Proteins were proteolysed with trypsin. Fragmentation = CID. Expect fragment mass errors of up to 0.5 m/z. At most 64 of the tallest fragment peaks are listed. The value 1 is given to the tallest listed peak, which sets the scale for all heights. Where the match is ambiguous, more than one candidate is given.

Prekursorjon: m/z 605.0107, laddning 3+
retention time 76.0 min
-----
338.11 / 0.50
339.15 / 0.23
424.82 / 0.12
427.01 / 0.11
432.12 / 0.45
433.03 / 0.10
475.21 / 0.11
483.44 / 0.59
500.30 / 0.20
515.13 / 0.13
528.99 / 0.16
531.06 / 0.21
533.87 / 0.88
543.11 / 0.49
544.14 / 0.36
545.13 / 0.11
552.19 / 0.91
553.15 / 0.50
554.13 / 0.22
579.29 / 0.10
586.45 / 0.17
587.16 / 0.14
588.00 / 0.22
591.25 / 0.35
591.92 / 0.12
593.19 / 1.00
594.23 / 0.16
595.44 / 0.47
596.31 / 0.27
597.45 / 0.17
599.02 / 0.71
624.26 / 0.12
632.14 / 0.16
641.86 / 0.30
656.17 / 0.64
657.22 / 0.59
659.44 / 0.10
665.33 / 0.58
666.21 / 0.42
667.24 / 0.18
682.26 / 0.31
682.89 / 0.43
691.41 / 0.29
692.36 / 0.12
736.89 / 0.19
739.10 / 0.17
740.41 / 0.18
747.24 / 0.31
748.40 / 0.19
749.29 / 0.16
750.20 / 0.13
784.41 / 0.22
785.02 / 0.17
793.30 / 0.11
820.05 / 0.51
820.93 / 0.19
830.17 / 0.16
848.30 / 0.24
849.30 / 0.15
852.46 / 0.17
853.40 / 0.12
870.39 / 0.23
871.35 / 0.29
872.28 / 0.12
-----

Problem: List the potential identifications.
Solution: RGLIAIDLLTDTVDAAR (near certain, 99%)

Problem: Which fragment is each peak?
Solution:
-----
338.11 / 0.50 [unassigned]
339.15 / 0.23 [unassigned]
424.82 / 0.12 [y8^2]
427.01 / 0.11 [b8^2]
432.12 / 0.45 [y4]
433.03 / 0.10 [y4 iso1]
475.21 / 0.11 [unassigned]
483.44 / 0.59 [b9^2]
500.30 / 0.20 [unassigned]
515.13 / 0.13 [unassigned]
528.99 / 0.16 [unassigned]
531.06 / 0.21 [y5]
533.87 / 0.88 [b10^2]
543.11 / 0.49 [unassigned]
544.14 / 0.36 [unassigned]
545.13 / 0.11 [unassigned]
552.19 / 0.91 [unassigned]
553.15 / 0.50 [unassigned]
554.13 / 0.22 [unassigned]
579.29 / 0.10 [unassigned]
586.45 / 0.17 [unassigned]
587.16 / 0.14 [unassigned]
588.00 / 0.22 [unassigned]
591.25 / 0.35 [b11^2]
591.92 / 0.12 [unassigned]
593.19 / 1.00 [unassigned]
594.23 / 0.16 [unassigned]
595.44 / 0.47 [y11^2]
596.31 / 0.27 [unassigned]
597.45 / 0.17 [unassigned]
599.02 / 0.71 [p-H2O^3]
624.26 / 0.12 [b6]
632.14 / 0.16 [y6]
641.86 / 0.30 [b12^2]
656.17 / 0.64 [unassigned]
657.22 / 0.59 [unassigned]
659.44 / 0.10 [unassigned]
665.33 / 0.58 [unassigned]
666.21 / 0.42 [unassigned]
667.24 / 0.18 [unassigned]
682.26 / 0.31 [unassigned]
682.89 / 0.43 [unassigned]
691.41 / 0.29 [b13^2]
692.36 / 0.12 [unassigned]
736.89 / 0.19 [unassigned]
739.10 / 0.17 [unassigned]
740.41 / 0.18 [unassigned]
747.24 / 0.31 [y7]
748.40 / 0.19 [y7 iso1]
749.29 / 0.16 [unassigned]
750.20 / 0.13 [unassigned]
784.41 / 0.22 [b15^2]
785.02 / 0.17 [unassigned]
793.30 / 0.11 [unassigned]
820.05 / 0.51 [b16^2]
820.93 / 0.19 [unassigned]
830.17 / 0.16 [unassigned]
848.30 / 0.24 [y8]
849.30 / 0.15 [y8 iso1]
852.46 / 0.17 [b8]
853.40 / 0.12 [b8 iso1]
870.39 / 0.23 [unassigned]
871.35 / 0.29 [unassigned]
872.28 / 0.12 [unassigned]
-----

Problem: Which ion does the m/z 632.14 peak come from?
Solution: The signal at m/z 632.14 corresponds to y6, namely the last 6 residues (TVDAAR), charge 1+.

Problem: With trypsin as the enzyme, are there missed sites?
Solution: The sequence shows 1: after R1.

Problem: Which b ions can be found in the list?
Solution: b6, b8, b9, b10, b11, b12, b13, b15 and b16.